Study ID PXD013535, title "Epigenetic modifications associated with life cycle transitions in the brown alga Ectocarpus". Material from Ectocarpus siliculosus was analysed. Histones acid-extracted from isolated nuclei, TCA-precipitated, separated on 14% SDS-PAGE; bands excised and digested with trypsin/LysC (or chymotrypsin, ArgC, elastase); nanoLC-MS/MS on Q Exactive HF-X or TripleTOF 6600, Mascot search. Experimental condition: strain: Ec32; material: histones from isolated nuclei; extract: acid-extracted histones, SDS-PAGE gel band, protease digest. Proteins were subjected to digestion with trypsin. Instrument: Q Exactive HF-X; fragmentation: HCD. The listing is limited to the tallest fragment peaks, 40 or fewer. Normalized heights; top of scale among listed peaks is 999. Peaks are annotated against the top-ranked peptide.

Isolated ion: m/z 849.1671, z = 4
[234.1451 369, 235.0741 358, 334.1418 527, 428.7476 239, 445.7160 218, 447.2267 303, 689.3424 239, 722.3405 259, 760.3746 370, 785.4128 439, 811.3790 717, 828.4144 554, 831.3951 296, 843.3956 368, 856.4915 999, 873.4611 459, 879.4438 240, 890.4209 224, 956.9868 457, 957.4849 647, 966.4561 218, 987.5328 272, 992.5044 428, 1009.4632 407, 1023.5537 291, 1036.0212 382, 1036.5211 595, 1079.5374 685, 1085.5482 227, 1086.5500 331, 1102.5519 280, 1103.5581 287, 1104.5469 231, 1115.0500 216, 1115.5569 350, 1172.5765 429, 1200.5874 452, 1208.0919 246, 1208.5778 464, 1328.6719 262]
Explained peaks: y6+ = 828.4144; y9+ = 1085.5482; y10+ = 1200.5874; y11+ = 1328.6719; y17++ = 956.9868; y18++ = 992.5044; y19++ = 1036.0212; y20++ = 1079.5374; y21++ = 1115.0500; y22++ = 1172.5765; y23++ = 1208.0919; b2+ = 235.0741; b3+ = 334.1418; b4+ = 447.2267; b7+ = 722.3405; b9-H2O+ = 890.4209; y17++ isotope = 957.4849; y19++ isotope = 1036.5211; y21++ isotope = 1115.5569
Likeliest peptide: SM[Oxidation]VISSTVSAADASSAGVEDALKDSGLEYTFIR (prob. 90%)
Elemental formula: C144H233N37O55S
Calculated mass: 3392.6293 Da
Precursor mass error: +2.9 ppm
Backbone bonds with an ion: 15 of 32
Protein: NAD(P)-binding domain-containing protein (Esi_0159_0056, D7FLF1)
Protein positions: 168-200
Protein's organism: Ectocarpus siliculosus
Precursor neutral mass: 3392.639 Da
Order taken from the database: S1-M2, S5-T7, V8-A10, G17-L22, S25-L27, E28-R33